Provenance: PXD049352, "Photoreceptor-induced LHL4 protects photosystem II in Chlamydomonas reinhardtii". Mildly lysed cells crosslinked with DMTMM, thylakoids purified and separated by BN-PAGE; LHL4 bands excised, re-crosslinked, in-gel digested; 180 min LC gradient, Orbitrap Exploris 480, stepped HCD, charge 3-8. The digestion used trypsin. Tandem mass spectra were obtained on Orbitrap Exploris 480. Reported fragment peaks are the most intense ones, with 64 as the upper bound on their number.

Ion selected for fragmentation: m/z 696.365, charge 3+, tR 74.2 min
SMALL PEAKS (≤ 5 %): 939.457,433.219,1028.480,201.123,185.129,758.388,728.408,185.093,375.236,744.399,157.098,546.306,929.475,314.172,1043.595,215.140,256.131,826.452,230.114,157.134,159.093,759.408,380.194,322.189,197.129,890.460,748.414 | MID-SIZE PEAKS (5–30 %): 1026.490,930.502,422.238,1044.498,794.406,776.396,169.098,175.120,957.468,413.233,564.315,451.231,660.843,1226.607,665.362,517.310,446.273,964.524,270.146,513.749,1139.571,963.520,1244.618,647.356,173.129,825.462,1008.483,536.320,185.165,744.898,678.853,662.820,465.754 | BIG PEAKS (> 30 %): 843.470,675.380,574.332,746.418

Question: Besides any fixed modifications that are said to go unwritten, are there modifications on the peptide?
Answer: None.

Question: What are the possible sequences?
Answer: ELAHLTEYSLSPATGAASLR
Reliability: confident

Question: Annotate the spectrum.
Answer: 175.12: y1 +R | 375.24: y3 +SL | 446.27: y4 +A | 517.31: y5 +A | 574.33: y6 +G | 675.38: y7 +T | 746.42: y8 +A | 843.47: y9 +P | 422.24: y9^2 | 930.50: y10 +S | 465.75: y10^2 | 1043.60: y11 +L | 314.17: b3 +ELA | 451.23: b4 +H | 564.32: b5 +L | 665.36: b6 +T | 794.41: b7 +E | 957.47: b8 +Y | 1044.50: b9 +S | 1244.62: b11 +LS | 728.41: y8-H2O | 825.46: y9-H2O | 413.23: y9-H2O^2 | 433.22: b4-H2O | 546.31: b5-H2O | 776.40: b7-H2O | 939.46: b8-H2O | 1026.49: b9-H2O | 513.75: b9-H2O^2 | 1139.57: b10-H2O | 1226.61: b11-H2O | 215.14: a2 | 536.32: a5 | 929.48: a8 | 157.10: int SP-CO | 157.13: int LA-CO | 169.10: int PA | 173.13: int SL-CO | 185.09: int SP | 185.13: int LA | 201.12: int SL | 230.11: int ATG | 256.13: int SPA | 270.15: int PAT | 322.19: int LAH

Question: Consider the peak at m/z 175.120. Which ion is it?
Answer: m/z 175.120 represents y1, namely the last residue (R), charge 1+.

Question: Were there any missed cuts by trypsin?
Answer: No.